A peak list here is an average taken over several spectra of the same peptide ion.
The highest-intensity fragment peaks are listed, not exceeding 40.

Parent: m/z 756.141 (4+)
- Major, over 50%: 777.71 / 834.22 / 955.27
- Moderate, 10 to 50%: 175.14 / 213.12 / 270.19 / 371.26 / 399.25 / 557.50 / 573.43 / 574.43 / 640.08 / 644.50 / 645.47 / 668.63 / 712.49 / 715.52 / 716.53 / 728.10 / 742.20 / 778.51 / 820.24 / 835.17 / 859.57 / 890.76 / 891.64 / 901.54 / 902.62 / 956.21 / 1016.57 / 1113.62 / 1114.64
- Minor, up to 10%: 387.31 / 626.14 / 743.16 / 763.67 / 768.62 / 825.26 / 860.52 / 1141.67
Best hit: RVDLVEFPGAGHGFAILEPDGEAAGELVR, 99%
Mods: none
Chemical formula: C135H209N37O42
Intensity explained: 81%
Interpreted peaks: 175.14 = y1, 371.26 = b3, 387.31 = y3, 557.50 = y11++, 573.43 = y5, 574.43 = y5 isotope, 640.08 = b12++, 644.50 = y6, 645.47 = y6 isotope, 668.63 = b13++, 712.49 = b6, 715.52 = y7, 716.53 = y7 isotope, 742.20 = b14++, 768.62 = b15-H2O++, 777.71 = b15++, 825.26 = b16-H2O++, 834.22 = b16++, 859.57 = b7, 860.52 = b7 isotope, 890.76 = b17++, 901.54 = y9, 902.62 = y9 isotope, 955.27 = b18++, 1016.57 = y10, 1113.62 = y11, 1114.64 = y11 isotope, 1141.67 = b11

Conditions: Sample species: Zea mays. Precursors were fragmented using HCD. Fragment masses are of low resolution, good to about 0.5 m/z.